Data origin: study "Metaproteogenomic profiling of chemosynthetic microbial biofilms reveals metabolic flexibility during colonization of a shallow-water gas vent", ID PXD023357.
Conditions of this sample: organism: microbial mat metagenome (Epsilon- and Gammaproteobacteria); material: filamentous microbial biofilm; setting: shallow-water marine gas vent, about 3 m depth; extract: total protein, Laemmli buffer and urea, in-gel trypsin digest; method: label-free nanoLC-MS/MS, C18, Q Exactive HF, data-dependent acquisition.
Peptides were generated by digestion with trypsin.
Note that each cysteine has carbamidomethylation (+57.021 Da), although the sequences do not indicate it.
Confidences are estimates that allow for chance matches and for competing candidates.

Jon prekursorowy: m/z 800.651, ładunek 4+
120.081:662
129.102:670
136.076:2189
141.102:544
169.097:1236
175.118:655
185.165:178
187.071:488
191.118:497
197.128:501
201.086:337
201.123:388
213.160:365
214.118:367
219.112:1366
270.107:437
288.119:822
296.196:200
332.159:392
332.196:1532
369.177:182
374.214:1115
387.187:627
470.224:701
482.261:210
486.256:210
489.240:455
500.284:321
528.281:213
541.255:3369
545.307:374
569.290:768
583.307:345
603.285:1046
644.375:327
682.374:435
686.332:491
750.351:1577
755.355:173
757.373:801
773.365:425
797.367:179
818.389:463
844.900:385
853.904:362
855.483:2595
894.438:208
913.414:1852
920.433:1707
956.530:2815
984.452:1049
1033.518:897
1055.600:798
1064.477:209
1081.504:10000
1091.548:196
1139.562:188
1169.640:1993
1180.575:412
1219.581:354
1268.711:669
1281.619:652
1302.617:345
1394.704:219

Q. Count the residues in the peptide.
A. Peptide length = 29 residues.

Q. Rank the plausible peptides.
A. LKEDAEAYLGETVTDAVITVPAYFNDAQR (99%)

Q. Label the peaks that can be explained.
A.
175.118,y(1) +R
374.214,y(3) +AQ
489.240,y(4) +D
603.285,y(5) +N
750.351,y(6) +F
913.414,y(7) +Y
984.452,y(8) +A
1081.504,y(9) +P
541.255,y(9)++
1180.575,y(10) +V
1281.619,y(11) +T
1394.704,y(12) +I
486.256,b(4)
686.332,b(6) +AE
757.373,b(7) +A
920.433,b(8) +Y
1033.518,b(9) +L
1219.581,b(11) +GE
818.389,b(15)++
853.904,b(16)++ +A
1064.477,y(9)-NH3
1302.617,b(12)-H2O
844.900,b(16)-H2O++
894.438,b(17)-H2O++
141.102,int. PA-CO
169.097,int. PA
185.165,int. VI-CO
187.071,int. DA
197.128,int. VP
201.086,int. AE
201.123,int. TV
213.160,int. VI
270.107,int. GET-H2O
288.119,int. GET
332.159,int. PAY
387.187,int. GETV
120.081,F immonium
136.076,Y immonium

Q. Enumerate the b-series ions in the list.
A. b4, b6, b7, b8, b9, b11, b15 and b16.

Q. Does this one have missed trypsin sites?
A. 1 altogether: after K2.

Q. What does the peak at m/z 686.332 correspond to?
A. The peak at m/z 686.332 is b(6): the first 6 residues (LKEDAE), charge 1+.

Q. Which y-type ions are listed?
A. y1, y3, y4, y5, y6, y7, y8, y9, y10, y11 and y12.